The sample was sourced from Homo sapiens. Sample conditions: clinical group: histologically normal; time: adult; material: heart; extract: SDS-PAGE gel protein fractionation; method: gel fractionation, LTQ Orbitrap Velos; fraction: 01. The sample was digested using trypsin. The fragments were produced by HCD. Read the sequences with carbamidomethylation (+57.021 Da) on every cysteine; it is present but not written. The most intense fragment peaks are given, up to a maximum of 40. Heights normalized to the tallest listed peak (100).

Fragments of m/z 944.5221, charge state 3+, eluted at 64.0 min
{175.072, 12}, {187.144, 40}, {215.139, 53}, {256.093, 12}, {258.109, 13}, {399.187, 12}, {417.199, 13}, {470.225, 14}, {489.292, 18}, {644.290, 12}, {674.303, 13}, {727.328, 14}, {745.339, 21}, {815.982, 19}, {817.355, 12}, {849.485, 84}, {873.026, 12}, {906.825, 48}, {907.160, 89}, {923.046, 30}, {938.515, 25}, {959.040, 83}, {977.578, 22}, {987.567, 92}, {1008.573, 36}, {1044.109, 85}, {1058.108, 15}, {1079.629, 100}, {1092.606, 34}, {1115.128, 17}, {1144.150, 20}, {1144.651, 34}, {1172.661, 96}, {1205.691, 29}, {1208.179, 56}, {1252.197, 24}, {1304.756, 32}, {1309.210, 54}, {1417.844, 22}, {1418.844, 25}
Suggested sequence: LTN[Deamidated]SAGEAIETLNVIVLDKPGPPTGPVK - 99%
Elemental formula: C126H211N31O42
Precursor mass error: +4.1 ppm
Source protein: Titin (TTN, Q8WZ42)
Species: Homo sapiens
Neutral mass: 2830.544 Da
Order not fixed by the main ion series: N3-S4, T11-L12, N13-V14, P20-K28
Labelled peaks: 187.14 (a2); 215.14 (b2); 258.11 (int AGE); 399.19 (b4-H2O); 417.20 (b4); 470.23 (b5-H2O); 489.29 (y10++); 674.30 (b7); 727.33 (b8-H2O); 745.34 (b8); 815.98 (y16++); 849.49 (y9); 906.83 (y27+++); 907.16 (y27+++ M+1); 923.05 (y18++); 938.52 (prec-H2O+++); 977.58 (y10); 987.57 (y19++); 1044.11 (y20++); 1079.63 (y21++); 1092.61 (y11); 1144.15 (y22++); 1144.65 (y22++ M+1); 1172.66 (y23++); 1205.69 (y12); 1208.18 (y24++); 1304.76 (y13); 1309.21 (y26++); 1417.84 (y14); 1418.84 (y14 M+1)